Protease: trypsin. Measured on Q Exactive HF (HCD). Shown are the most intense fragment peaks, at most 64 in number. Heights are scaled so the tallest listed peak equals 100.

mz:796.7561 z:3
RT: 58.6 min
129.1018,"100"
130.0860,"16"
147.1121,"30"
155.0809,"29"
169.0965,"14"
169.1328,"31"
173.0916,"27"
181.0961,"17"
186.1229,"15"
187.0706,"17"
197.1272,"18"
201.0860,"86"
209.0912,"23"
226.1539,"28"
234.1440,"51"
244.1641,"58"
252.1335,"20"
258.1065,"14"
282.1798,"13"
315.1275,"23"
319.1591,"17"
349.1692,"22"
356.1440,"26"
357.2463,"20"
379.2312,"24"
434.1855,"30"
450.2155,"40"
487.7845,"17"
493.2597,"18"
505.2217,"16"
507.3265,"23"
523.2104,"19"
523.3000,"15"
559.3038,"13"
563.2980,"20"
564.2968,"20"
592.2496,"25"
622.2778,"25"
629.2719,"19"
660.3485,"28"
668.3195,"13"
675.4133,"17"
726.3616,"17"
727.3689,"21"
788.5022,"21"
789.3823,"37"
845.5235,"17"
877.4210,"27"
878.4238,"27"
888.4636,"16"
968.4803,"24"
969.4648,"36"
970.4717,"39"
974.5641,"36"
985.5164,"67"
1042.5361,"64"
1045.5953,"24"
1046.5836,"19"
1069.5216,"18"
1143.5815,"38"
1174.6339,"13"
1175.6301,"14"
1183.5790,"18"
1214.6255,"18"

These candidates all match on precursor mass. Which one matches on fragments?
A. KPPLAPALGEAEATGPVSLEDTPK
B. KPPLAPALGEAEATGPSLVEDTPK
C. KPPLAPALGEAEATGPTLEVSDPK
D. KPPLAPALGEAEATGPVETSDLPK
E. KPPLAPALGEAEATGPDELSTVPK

Pick D, KPPLAPALGEAEATGPVETSDLPK. Totals of matched b and y ions: 18 for A, 18 for B, 18 for C, 21 for D and 18 for E.

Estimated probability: 99%
Annotation:
mz,ion
129.1018,y1-H2O
130.0860,y1-NH3
147.1121,y1
226.1539,b2
244.1641,y2
258.1065,int(GEA)
282.1798,int(PLA)
357.2463,y3
379.2312,int(PPLA)
487.7845,b10(2+)
493.2597,y9(2+)
507.3265,b5
523.3000,b11(2+)
559.3038,y5
563.2980,y11-H2O(2+)
629.2719,int(PVETSD)
660.3485,y6
675.4133,b7
788.5022,b8
789.3823,y7
845.5235,b9
888.4636,y8
968.4803,y9-NH3
974.5641,b10
985.5164,y9
1042.5361,y10
1045.5953,b11
1143.5815,y11
1174.6339,b12
1175.6301,b12 13C
1214.6255,y12